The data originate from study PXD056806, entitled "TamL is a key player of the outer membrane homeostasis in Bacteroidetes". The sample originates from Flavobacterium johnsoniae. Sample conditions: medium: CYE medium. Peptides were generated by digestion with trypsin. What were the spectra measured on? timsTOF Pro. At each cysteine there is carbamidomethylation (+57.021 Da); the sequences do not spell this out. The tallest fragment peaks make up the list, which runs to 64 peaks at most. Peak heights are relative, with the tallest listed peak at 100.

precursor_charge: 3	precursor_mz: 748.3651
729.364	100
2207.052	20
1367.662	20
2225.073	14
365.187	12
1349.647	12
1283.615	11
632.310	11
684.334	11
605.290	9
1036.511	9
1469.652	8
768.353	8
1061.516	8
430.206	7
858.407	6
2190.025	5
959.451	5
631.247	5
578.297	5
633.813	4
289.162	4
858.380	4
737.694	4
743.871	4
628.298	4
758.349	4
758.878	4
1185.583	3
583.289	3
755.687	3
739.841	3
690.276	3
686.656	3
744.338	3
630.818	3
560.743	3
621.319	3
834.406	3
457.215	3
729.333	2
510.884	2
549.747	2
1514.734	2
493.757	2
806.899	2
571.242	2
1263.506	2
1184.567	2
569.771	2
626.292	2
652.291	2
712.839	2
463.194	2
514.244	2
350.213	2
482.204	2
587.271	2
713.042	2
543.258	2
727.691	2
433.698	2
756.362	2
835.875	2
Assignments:
mz,ion
289.16,y3
365.19,y8++
457.22,y5-NH3
514.24,y6-NH3
583.29,b11-H2O++
632.31,y7
633.81,b12-H2O++
684.33,b13-H2O++
729.36,y8
858.41,y9
959.45,y10
1036.51,b10
1367.66,b13-H2O
1514.73,b14
ID: GLIVHQGTDDFTTQ[Deamidated]PTGNAGGR (strong, 90%)
PTMs: deamidation on Q14; Theoretical neutral mass: 2242.0614 Da; Error: +5.4 ppm; Explained intensity: 48%; Backbone bonds with an ion: 6 of 21; Observed mass: 2242.073 Da